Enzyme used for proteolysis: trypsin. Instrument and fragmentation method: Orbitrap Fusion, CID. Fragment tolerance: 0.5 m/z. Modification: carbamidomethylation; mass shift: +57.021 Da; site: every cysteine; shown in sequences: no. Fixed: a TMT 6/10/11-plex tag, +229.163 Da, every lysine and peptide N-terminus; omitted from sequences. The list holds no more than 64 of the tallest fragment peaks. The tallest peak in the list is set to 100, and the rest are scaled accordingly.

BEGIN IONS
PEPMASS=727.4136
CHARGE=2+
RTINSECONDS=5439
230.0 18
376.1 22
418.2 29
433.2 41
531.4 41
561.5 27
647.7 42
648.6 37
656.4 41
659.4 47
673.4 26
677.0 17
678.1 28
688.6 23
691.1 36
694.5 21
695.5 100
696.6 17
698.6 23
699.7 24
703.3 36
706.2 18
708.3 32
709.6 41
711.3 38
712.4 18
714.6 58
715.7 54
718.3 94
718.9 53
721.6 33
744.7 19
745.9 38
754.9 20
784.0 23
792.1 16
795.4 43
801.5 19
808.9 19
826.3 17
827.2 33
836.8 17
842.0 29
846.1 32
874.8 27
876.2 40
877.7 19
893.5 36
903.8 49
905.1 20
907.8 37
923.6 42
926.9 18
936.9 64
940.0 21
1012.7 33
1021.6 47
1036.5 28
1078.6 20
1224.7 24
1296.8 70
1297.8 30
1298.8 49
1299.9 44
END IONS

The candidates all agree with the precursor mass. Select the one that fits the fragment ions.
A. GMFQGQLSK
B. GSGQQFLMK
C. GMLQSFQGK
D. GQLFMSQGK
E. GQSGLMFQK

GMLQSFQGK, candidate C. Matching the b and y ions to the spectrum gives 4 for A, 2 for B, 14 for C, 8 for D and 2 for E.

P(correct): 0.99
What each peak is:
| m/z | ion |
|---|---|
| 718.3 | precursor-H2O^2+ |
| 659.4 | b4 |
| 1021.6 | b7 |
| 795.4 | y5 |
| 923.6 | y6 |
| 531.4 | b3 |
| 433.2 | y2 |
| 893.5 | b6 |
| 708.3 | y4 |
| 418.2 | b2 |
| 1036.5 | y7 |
| 561.5 | y3 |
| 376.1 | y1 |
| 1078.6 | b8 |